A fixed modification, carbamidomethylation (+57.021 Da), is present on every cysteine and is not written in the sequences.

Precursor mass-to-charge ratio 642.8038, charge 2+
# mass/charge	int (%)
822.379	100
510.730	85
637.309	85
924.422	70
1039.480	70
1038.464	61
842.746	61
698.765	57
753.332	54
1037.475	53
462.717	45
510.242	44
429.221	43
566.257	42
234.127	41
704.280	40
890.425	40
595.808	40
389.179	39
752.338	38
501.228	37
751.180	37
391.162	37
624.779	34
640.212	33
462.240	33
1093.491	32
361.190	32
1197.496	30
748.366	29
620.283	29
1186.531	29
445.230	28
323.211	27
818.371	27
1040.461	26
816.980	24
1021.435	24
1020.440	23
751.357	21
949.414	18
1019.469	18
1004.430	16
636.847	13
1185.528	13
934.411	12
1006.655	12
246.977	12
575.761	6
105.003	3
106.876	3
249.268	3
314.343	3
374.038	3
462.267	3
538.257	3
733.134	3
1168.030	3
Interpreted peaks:
637.309	y4
752.338	y5
924.422	y7
462.717	y7^2
1038.464	y8
1185.528	y9
361.190	b3
462.240	b4
620.283	y4-NH3
1020.440	y8-H2O
1021.435	y8-NH3
510.730	y8-H2O^2
Proposed sequence: VFNTAN(+0.98)WFER 95%
Modified residues: deamidation on N6; Formula: C60H81N15O17; Calculated monoisotopic mass: 1283.5935 Da; Precursor error: -0.3 ppm; Explained intensity: 29%; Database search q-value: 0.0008; Order taken from the database: W7-R10

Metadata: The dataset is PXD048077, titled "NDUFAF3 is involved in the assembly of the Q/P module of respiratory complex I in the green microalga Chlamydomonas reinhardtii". The origin of the sample is Chlamydomonas reinhardtii. Recorded for this sample: material: purified mitochondria; extract: immunoprecipitation eluate. Peptides were generated by digestion with trypsin. Spectrometer: Q Exactive.